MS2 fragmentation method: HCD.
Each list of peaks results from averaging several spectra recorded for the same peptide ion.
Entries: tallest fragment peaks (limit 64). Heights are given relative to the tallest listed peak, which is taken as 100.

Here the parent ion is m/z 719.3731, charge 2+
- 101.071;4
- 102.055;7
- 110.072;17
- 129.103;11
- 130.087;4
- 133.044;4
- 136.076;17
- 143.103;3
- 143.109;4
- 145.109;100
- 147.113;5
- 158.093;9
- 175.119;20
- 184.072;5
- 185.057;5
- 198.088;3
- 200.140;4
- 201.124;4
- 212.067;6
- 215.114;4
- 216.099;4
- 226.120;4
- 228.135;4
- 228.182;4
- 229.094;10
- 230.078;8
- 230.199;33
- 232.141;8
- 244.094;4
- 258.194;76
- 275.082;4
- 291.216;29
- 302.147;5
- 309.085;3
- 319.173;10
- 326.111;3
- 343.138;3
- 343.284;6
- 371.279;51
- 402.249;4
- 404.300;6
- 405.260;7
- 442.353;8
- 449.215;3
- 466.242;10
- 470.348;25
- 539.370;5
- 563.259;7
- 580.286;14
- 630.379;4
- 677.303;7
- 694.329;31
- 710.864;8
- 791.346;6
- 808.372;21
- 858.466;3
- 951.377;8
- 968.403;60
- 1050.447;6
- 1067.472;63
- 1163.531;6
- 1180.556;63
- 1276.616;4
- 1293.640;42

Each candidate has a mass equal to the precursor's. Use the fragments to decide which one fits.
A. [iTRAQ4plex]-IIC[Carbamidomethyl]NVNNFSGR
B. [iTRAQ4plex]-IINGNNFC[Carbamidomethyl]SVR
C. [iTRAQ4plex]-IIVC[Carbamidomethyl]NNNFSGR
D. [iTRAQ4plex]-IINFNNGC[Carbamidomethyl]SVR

C, peptide [iTRAQ4plex]-IIVC[Carbamidomethyl]NNNFSGR. Matched b and y ion counts: 11 for A, 5 for B, 15 for C and 5 for D.

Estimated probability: 0.99
Matched peaks: 133.044 -> imm C(cam), 145.109 -> whole tag, 158.093 -> y1-NH3, 175.119 -> y1, 215.114 -> y2-NH3, 229.094 -> int(NN), 230.199 -> a1, 232.141 -> y2, 258.194 -> b1, 275.082 -> int(C[Carbamidomethyl]N), 302.147 -> y3-NH3, 319.173 -> y3, 343.138 -> int(NNN), 343.284 -> a2, 371.279 -> b2, 442.353 -> a3, 449.215 -> y4-NH3, 466.242 -> y4, 470.348 -> b3, 563.259 -> y5-NH3, 580.286 -> y5, 630.379 -> b4, 677.303 -> y6-NH3, 694.329 -> y6, 710.864 -> parent-NH3++, 791.346 -> y7-NH3, 808.372 -> y7, 858.466 -> b6, 951.377 -> y8-NH3, 968.403 -> y8, 1050.447 -> y9-NH3, 1067.472 -> y9, 1163.531 -> y10-NH3, 1180.556 -> y10